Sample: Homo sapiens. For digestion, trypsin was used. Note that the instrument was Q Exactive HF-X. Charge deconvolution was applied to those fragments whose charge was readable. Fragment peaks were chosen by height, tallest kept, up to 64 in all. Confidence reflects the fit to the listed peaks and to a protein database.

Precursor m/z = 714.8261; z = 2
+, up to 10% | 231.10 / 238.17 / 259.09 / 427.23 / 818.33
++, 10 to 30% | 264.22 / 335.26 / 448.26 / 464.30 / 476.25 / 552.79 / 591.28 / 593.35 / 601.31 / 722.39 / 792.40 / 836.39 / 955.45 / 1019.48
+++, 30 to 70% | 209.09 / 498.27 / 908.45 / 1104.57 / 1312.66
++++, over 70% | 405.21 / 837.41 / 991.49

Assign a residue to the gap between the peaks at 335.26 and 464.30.
The residue mass of glutamate (E) is 129.04, which matches the gap of 129.04.

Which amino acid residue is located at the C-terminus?
Lysine, i.e. K.

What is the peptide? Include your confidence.
EPLT(ph)ADEEEALK(+4) (confidence 0.99)

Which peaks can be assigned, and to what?
b2-H2O: 209.09
int. EE-CO: 231.10
int. EE: 259.09
y2: 264.22
y3: 335.26
y4: 464.30
y10-H3PO4²⁺: 552.79
y5: 593.35
y11-H3PO4²⁺: 601.31
y6: 722.39
y7: 837.41
y8: 908.45
y9-H3PO4: 991.49
y10-H3PO4: 1104.57